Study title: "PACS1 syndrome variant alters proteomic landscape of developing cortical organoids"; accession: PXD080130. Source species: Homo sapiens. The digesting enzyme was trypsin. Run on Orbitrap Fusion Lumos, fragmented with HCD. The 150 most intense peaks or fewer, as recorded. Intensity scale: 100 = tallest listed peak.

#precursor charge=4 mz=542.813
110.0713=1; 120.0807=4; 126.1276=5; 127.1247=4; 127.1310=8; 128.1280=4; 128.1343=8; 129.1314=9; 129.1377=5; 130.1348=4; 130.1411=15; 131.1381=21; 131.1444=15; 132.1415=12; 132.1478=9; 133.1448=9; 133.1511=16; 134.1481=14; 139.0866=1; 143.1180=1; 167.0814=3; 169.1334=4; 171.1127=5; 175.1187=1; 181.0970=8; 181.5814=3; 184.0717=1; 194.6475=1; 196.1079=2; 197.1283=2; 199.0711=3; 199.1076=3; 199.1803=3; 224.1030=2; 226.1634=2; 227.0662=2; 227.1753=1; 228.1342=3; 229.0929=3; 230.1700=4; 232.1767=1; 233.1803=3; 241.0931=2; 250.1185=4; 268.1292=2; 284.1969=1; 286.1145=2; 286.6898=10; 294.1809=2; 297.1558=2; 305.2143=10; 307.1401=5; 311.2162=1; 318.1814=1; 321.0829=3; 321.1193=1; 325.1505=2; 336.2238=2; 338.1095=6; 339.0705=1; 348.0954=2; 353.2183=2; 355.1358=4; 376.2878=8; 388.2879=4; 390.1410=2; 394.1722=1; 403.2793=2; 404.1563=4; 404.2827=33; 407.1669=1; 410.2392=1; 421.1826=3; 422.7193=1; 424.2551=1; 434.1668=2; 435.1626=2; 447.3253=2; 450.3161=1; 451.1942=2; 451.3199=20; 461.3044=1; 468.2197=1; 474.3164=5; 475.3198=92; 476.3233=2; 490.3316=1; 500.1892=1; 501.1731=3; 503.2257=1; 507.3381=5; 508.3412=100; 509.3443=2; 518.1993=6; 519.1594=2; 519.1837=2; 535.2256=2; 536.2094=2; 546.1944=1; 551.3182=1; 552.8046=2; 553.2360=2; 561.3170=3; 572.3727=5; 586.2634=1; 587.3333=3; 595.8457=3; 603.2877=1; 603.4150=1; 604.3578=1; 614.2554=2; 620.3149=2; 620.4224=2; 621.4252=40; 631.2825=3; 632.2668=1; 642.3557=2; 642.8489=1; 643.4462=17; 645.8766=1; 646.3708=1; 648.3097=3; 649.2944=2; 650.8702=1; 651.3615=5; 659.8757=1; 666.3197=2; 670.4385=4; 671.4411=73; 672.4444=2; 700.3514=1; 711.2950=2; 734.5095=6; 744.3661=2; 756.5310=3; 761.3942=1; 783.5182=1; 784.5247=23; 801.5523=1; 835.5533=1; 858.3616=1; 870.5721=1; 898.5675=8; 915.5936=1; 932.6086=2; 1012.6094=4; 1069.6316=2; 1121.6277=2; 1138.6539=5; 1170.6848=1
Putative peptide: [TMTpro]-VAPVINNGS[Phospho]PTILGK[TMTpro], very strong
PTMs: a TMTpro tag on the N-terminus, phosphorylation on S9 and a TMTpro tag on K15 | Monoisotopic mass: 2167.2263 Da | Intensity explained: 77% | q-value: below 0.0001 | Neutral mass: 2167.223 Da
Marked peaks:
y1 +K[TMTpro]: 451.3199
y1^2+: 226.1634
y2 +G: 508.3412
y3 +L: 621.4252
y3^2+: 311.2162
y4 +I: 734.5095
y5 +T: 835.5533
y6 +P: 932.6086
b1 +[TMTpro]-V: 404.2827
b2 +A: 475.3198
b3 +P: 572.3727
b4 +V: 671.4411
b5 +I: 784.5247
b6 +N: 898.5675
b7 +N: 1012.6094
b8 +G: 1069.6316
y2-H2O: 490.3316
y3-H2O: 603.4150
b9-H3PO4: 1138.6539
a1: 376.2878
a2: 447.3253
a4: 643.4462
a5: 756.5310
a6: 870.5721
int. LG-CO: 143.1180
int. PV-CO: 169.1334
int. LG: 171.1127
int. PT-H2O: 181.0970
int. PV: 197.1283
int. PT: 199.1076
int. IL-CO: 199.1803
int. IL: 227.1753
int. IN: 228.1342
int. NN: 229.0929
int. ILG: 284.1969
int. NNG: 286.1145
int. NGS[Phospho]: 339.0705
int. PVIN: 424.2551
intact tag: 305.2143
reporter ion: 126.1276
reporter ion: 127.1247
reporter ion: 127.1310
reporter ion: 128.1280
reporter ion: 128.1343
reporter ion: 129.1314
reporter ion: 129.1377
reporter ion: 130.1348
reporter ion: 130.1411
reporter ion: 131.1381
reporter ion: 131.1444
reporter ion: 132.1415
reporter ion: 132.1478
reporter ion: 133.1448
reporter ion: 133.1511
reporter ion: 134.1481
b2 M+1: 476.3233
y2 M+1: 509.3443
b4 M+1: 672.4444